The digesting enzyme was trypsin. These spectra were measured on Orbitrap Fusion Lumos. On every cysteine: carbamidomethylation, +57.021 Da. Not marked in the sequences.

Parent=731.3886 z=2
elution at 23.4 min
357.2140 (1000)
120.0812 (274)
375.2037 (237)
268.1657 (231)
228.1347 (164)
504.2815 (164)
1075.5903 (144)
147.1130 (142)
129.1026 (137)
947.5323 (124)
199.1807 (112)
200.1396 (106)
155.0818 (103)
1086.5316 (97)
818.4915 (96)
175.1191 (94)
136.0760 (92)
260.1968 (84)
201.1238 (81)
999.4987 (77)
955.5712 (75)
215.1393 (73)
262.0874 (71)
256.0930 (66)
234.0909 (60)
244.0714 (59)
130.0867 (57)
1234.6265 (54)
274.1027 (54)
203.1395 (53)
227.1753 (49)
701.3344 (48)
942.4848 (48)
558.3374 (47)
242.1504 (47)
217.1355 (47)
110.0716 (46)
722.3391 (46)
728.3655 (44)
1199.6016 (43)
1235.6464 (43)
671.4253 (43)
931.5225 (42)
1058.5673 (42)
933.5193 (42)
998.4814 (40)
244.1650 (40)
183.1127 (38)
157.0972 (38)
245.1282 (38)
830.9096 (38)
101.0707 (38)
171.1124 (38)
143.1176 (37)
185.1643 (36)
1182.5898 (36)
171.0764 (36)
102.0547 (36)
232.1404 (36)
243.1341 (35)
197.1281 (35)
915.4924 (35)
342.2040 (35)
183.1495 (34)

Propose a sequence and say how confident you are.
GTDIQEFINIVGR (confidence 99%)

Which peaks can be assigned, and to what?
{"101.0707": "imm Q", "102.0547": "imm E", "120.0812": "imm F", "175.1191": "y1", "232.1404": "y2", "256.0930": "b3-18", "274.1027": "b3", "558.3374": "y5", "671.4253": "y6", "818.4915": "y7", "947.5323": "y8", "1058.5673": "y9-17", "1075.5903": "y9"}

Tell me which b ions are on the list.
b3.

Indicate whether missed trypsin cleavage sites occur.
No missed cleavages.

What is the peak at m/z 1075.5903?
The peak at m/z 1075.5903 is the ion y9, which here means the last 9 residues (QEFINIVGR), charge 1+.